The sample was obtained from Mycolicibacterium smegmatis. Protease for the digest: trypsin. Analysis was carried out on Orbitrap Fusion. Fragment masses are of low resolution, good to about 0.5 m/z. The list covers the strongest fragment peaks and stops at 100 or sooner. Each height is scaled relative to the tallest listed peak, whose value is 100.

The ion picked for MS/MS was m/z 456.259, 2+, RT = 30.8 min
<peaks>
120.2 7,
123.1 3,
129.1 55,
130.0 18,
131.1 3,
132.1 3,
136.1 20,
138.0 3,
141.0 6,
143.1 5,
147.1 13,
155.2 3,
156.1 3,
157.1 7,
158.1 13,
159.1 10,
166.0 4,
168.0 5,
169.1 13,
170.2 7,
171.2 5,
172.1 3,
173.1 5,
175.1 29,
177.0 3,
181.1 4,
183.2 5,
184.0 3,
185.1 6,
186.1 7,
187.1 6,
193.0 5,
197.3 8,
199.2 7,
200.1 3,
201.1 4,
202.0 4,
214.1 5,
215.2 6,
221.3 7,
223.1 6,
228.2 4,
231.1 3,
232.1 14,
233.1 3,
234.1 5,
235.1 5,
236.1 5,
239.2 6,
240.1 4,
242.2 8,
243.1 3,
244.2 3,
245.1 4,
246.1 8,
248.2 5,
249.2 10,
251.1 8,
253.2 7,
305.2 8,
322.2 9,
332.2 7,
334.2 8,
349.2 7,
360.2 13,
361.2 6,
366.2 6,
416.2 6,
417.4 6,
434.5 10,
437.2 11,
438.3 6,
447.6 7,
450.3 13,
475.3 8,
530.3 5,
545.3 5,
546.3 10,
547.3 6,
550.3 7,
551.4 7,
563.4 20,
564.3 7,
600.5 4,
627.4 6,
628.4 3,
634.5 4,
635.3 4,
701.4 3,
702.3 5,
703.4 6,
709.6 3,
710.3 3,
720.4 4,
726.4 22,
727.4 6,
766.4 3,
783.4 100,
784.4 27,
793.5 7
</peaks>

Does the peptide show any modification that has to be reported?
No, none to report.

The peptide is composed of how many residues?
7 residues in total.

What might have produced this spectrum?
KGYLQFR
Reliability: 99%

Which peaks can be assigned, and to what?
immonium Y at 136.1, a2 or y1-NH3 at 158.1, b2-NH3 at 169.1, y1 at 175.1, b2 at 186.1, y2-NH3 at 305.2, y2 at 322.2, b3-NH3 at 332.2, b3 at 349.2, y3 at 450.3, y4-NH3 at 546.3, y4 at 563.4, y4 M+1 at 564.3, b6-NH3 at 720.4, y5 at 726.4, y5 M+1 at 727.4, y6-NH3 at 766.4, y6 at 783.4, y6 M+1 at 784.4

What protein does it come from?
DUF1214 domain-containing protein (MSMEG_5932, A0R4S0), residues 311 to 317.